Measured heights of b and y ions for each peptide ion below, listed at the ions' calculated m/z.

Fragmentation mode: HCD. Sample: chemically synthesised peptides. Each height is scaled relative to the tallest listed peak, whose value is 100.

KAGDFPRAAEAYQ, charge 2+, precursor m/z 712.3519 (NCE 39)
147.076 / 100 (y1)
1052.516 / 40 (y9)
310.140 / 28 (y2)
1043.527 / 26 (b10)
905.448 / 22 (y8)
1295.601 / 21 (y12)
1224.564 / 19 (y11)
1114.564 / 17 (b11)
522.267 / 14 (b10²⁺)
372.188 / 13 (b4)
200.139 / 10 (b2)
557.786 / 8 (b11²⁺)
1167.543 / 7 (y10)
257.161 / 6 (b3)
519.256 / 5 (b5)
1277.627 / 5 (b12)
808.395 / 4 (y7)
772.410 / 3 (b7)
616.309 / 3 (b6)
914.484 / 3 (b9)
457.746 / 2 (b9²⁺)
639.317 / 2 (b12²⁺)
843.447 / 2 (b8)
422.227 / 1 (b8²⁺)
381.177 / 1 (y3)
386.709 / 1 (b7²⁺)

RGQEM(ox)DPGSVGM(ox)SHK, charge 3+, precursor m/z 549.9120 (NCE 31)
733.293 / 100 (b6)
458.221 / 80 (y9²⁺)
575.261 / 46 (y5)
818.383 / 24 (y8)
761.361 / 21 (y7)
674.329 / 21 (y6)
915.435 / 21 (y9)
471.231 / 17 (b4)
367.150 / 17 (b6²⁺)
309.637 / 14 (b5²⁺)
618.266 / 13 (b5)
887.368 / 11 (b8)
974.400 / 10 (b9)
342.188 / 10 (b3)
337.668 / 8 (y6²⁺)
444.187 / 7 (b8²⁺)
487.703 / 7 (b9²⁺)
147.113 / 6 (y1)
415.677 / 6 (b7²⁺)
381.184 / 5 (y7²⁺)
371.204 / 5 (y3)
518.239 / 4 (y4)
1030.462 / 3 (y10)
565.748 / 2 (b11²⁺)
409.695 / 2 (y8²⁺)
284.172 / 2 (y2)
288.134 / 2 (y5²⁺)

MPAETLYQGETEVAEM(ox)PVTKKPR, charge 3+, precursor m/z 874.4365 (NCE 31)
989.999 / 100 (y17²⁺)
825.531 / 99 (y7)
1097.065 / 48 (y19²⁺)
300.138 / 46 (b3)
844.438 / 39 (y15²⁺)
1197.104 / 31 (y21²⁺)
413.269 / 27 (y7²⁺)
1172.646 / 25 (y10)
429.180 / 25 (b4)
272.172 / 25 (y2)
1161.586 / 24 (y20²⁺)
643.312 / 23 (b6)
229.101 / 22 (b2)
400.267 / 21 (y3)
530.228 / 21 (b5)
1245.631 / 20 (y22²⁺)
1046.541 / 19 (y18²⁺)
629.409 / 18 (y5)
1501.804 / 17 (y13)
1101.609 / 17 (y9)
586.826 / 17 (y10²⁺)
972.566 / 16 (y8)

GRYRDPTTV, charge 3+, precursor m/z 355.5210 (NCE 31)
324.664 / 100 (b5²⁺)
118.086 / 20 (y1)
267.151 / 8 (b4²⁺)
423.714 / 7 (b7²⁺)
373.191 / 7 (b6²⁺)
219.134 / 5 (y2)
214.130 / 3 (b2)
648.321 / 2 (b5)
474.238 / 2 (b8²⁺)
533.294 / 2 (b4)
377.193 / 1 (b3)
532.261 / 1 (y5)

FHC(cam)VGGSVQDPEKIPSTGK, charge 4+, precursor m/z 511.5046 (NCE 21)
600.317 / 100 (y11²⁺)
478.774 / 47 (y9²⁺)
721.878 / 42 (y14²⁺)
649.851 / 42 (y12²⁺)
536.288 / 29 (y10²⁺)
489.267 / 29 (y5)
693.367 / 25 (y13²⁺)
750.389 / 23 (y15²⁺)
745.309 / 21 (b7)
245.137 / 19 (y5²⁺)
544.234 / 14 (b4)
544.235 / 14 (b10²⁺)
658.277 / 12 (b6)
721.330 / 12 (b13²⁺)
433.570 / 11 (y12³⁺)
301.131 / 9 (b5²⁺)
462.581 / 9 (y13³⁺)
777.872 / 8 (b14²⁺)
373.158 / 7 (b7²⁺)
481.588 / 7 (y14³⁺)
400.547 / 6 (y11³⁺)
445.165 / 5 (b3)
422.692 / 5 (b8²⁺)
285.135 / 5 (b2)
844.377 / 4 (b8)
956.541 / 3 (y9)
486.721 / 3 (b9²⁺)
500.595 / 3 (y15³⁺)
392.214 / 2 (y4)
602.351 / 2 (y6)
272.620 / 2 (b4²⁺)
319.519 / 2 (y9³⁺)
329.642 / 2 (b6²⁺)
657.283 / 2 (b12²⁺)
586.961 / 2 (y17³⁺)
481.222 / 1 (b13³⁺)
730.446 / 1 (y7)
357.861 / 1 (y10³⁺)
1087.463 / 1 (b10)
632.648 / 1 (y18³⁺)
305.182 / 1 (y3)
301.679 / 1 (y6²⁺)
365.727 / 1 (y7²⁺)
204.134 / 1 (y2)
287.168 / 1 (y8³⁺)
859.488 / 1 (y8)
972.436 / 1 (b9)
1313.558 / 1 (b12)
147.113 / 1 (y1)
1071.568 / 1 (y10)

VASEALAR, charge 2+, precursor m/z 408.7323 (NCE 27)
646.352 / 100 (y6)
717.389 / 42 (y7)
171.113 / 33 (b2)
430.277 / 27 (y4)
559.320 / 12 (y5)
359.240 / 7 (y3)
175.119 / 4 (y1)
246.156 / 4 (y2)
258.145 / 3 (b3)
323.680 / 2 (y6²⁺)
359.198 / 1 (y7²⁺)
280.164 / 1 (y5²⁺)
387.187 / 1 (b4)
458.225 / 1 (b5)

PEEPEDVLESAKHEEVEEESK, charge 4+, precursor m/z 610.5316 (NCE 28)
695.327 / 100 (y18³⁺)
765.850 / 44 (y13²⁺)
822.392 / 43 (y14²⁺)
701.328 / 39 (y12²⁺)
227.103 / 25 (b2)
234.145 / 23 (y2)
147.113 / 23 (y1)
929.439 / 17 (y16²⁺)
558.246 / 15 (y9²⁺)
720.341 / 13 (y6)
993.961 / 11 (y17²⁺)
738.341 / 9 (y19³⁺)
619.962 / 9 (y16³⁺)
548.597 / 8 (y14³⁺)
657.812 / 7 (y11²⁺)
510.902 / 5 (y13³⁺)

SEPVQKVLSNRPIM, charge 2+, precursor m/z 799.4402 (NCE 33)
691.403 / 100 (y12²⁺)
929.524 / 68 (y8)
830.455 / 51 (y7)
1057.619 / 38 (y9)
717.371 / 36 (y6)
1185.677 / 27 (y10)
593.342 / 12 (y10²⁺)
1381.798 / 11 (y12)
217.082 / 11 (b2)
314.135 / 11 (b3)
768.425 / 10 (b7)
1284.746 / 7 (y11)
630.339 / 6 (y5)
413.203 / 6 (b4)
360.195 / 5 (y3)
724.915 / 5 (b13²⁺)
516.296 / 4 (y4)
642.876 / 4 (y11²⁺)
541.262 / 4 (b5)

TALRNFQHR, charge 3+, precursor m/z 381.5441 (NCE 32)
175.119 / 100 (y1)
521.289 / 83 (y8²⁺)
485.770 / 73 (y7²⁺)
312.178 / 31 (y2)
701.348 / 24 (y5)
173.092 / 16 (b2)
440.236 / 14 (y3)
429.228 / 12 (y6²⁺)
587.305 / 11 (y4)
556.320 / 8 (b5)
442.277 / 8 (b4)

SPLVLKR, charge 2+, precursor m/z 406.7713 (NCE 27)
363.255 / 100 (y6²⁺)
628.450 / 60 (y5)
515.366 / 59 (y4)
416.298 / 46 (y3)
185.092 / 29 (b2)
298.176 / 26 (b3)
314.729 / 24 (y5²⁺)
175.119 / 16 (y1)
303.214 / 10 (y2)
397.245 / 8 (b4)
725.503 / 4 (y6)
510.329 / 2 (b5)